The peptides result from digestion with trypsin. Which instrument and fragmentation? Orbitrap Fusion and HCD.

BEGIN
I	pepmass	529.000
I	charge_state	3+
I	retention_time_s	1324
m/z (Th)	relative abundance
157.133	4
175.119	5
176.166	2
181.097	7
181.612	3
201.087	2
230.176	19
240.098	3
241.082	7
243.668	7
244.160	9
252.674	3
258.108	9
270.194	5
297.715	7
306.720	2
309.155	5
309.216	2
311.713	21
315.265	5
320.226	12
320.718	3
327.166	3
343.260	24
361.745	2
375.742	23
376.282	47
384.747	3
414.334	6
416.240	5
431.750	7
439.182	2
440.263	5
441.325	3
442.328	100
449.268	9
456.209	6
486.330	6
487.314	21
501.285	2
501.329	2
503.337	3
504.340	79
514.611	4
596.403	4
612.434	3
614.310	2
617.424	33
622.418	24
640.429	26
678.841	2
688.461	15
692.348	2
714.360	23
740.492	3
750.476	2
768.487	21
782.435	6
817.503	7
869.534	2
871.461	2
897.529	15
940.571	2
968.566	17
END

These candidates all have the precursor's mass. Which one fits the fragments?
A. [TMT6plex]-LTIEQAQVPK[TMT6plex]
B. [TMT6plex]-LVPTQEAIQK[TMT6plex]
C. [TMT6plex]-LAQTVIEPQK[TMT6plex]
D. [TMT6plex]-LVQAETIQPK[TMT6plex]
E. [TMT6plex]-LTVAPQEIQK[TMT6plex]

[TMT6plex]-LVPTQEAIQK[TMT6plex], choice B. Matched b and y ion counts: 2 for A, 13 for B, 4 for C, 3 for D and 7 for E.

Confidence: 0.99
Identified fragments: 376.282: y1+, 504.340: y2+, 252.674: y2++, 617.424: y3+, 309.216: y3++, 688.461: y4+, 817.503: y5+, 343.260: b1+, 442.328: b2+, 640.429: b4+, 768.487: b5+, 897.529: b6+, 968.566: b7+, 486.330: y2-H2O+, 487.314: y2-NH3+, 244.160: y2-NH3++, 622.418: b4-H2O+, 750.476: b5-H2O+, 315.265: a1+, 414.334: a2+, 612.434: a4+, 740.492: a5+, 869.534: a6+, 940.571: a7+, 201.087: int(EA)